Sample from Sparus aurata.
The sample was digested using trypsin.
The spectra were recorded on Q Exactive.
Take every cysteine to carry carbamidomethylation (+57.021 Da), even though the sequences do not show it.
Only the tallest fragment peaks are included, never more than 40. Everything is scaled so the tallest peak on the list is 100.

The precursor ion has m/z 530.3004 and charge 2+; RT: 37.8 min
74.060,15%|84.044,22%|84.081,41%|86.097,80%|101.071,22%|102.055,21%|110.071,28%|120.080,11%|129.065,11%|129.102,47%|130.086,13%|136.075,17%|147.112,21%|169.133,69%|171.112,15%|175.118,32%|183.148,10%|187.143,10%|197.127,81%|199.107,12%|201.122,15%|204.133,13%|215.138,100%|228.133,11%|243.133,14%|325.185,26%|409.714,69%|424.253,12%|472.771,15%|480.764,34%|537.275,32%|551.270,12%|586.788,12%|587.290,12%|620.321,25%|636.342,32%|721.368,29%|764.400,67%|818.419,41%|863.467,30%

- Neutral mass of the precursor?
  Applying (m/z − 1.00728) × 2 yields 1058.586 Da.

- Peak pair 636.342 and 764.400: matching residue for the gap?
  A difference of 128.058 is observed; it matches glutamine (Q), residue mass 128.059.

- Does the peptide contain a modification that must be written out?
  No, there is none to report.

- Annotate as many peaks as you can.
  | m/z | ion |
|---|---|
| 175.118 | y1 |
| 537.275 | y4 |
| 636.342 | y5 |
| 764.400 | y6 |
| 863.467 | y7 |
| 480.764 | y8^2 |
| 197.127 | b2 |
| 424.253 | b4 |
| 169.133 | a2 |
| 325.185 | int PVQ |
| 84.044 | immonium Q-NH3 |
| 101.071 | immonium Q |
| 136.075 | immonium Y |

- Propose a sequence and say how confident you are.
  VPVQVAYQR - firm, 99%

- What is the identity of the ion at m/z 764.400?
  That peak, m/z 764.400, is y6: the last 6 residues (QVAYQR), charge 1+.

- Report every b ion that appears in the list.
  b2 and b4.

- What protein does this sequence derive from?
  Epiplakin 1 (EPPK1, A0A671YTV5), residues 1361 to 1369.